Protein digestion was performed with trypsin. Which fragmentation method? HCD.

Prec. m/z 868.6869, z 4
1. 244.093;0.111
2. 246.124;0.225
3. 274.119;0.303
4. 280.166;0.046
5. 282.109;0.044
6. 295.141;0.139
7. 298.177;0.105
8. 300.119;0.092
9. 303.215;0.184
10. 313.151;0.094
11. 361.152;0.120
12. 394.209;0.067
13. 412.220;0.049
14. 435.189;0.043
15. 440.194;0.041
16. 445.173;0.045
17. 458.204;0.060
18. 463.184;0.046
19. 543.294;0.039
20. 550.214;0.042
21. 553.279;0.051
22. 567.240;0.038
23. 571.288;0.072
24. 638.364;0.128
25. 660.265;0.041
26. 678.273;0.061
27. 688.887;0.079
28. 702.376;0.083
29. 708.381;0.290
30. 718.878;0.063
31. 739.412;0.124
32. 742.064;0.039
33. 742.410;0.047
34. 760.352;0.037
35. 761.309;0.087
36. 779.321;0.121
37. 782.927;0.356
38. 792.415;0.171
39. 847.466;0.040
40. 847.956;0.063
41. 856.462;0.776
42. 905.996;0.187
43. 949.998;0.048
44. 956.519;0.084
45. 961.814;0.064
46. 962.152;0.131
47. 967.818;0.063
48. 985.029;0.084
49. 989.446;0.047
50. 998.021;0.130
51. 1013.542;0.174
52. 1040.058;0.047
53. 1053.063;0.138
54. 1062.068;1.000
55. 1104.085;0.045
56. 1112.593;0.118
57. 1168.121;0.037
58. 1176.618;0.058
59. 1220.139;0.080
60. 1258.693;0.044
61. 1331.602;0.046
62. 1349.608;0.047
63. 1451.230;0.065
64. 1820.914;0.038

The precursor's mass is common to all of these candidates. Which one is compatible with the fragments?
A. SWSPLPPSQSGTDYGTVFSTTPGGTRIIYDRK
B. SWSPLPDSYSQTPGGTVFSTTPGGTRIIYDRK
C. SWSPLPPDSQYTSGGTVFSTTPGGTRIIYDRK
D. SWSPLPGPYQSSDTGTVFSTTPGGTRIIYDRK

SWSPLPDSYSQTPGGTVFSTTPGGTRIIYDRK, listed as B.

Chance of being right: 99%
Matched peaks: 246.124 a2, 274.119 b2, 280.166 int SPL-H2O, 282.109 int PDS-H2O, 298.177 int SPL, 300.119 int PDS, 303.215 y2, 313.151 int TPGG, 361.152 b3, 412.220 int PGGTV, 440.194 b4-H2O, 458.204 b4, 463.184 int PDSY, 543.294 a5, 550.214 int PDSYS, 553.279 b5-H2O, 571.288 b5, 638.364 y11++, 678.273 int PDSYSQ, 688.887 y12++, 708.381 y20+++, 739.412 y13++, 742.064 y21+++, 782.927 y14++, 847.956 y15-NH3++, 856.462 y15++, 905.996 y16++, 956.519 y17++, 967.818 y27+++, 985.029 y18++, 1013.542 y19++, 1053.063 y20-H2O++, 1062.068 y20++, 1104.085 y21-NH3++, 1112.593 y21++, 1176.618 y22++, 1220.139 y23++, 1258.693 y11-NH3, 1331.602 b12-H2O, 1349.608 b12, 1451.230 y27++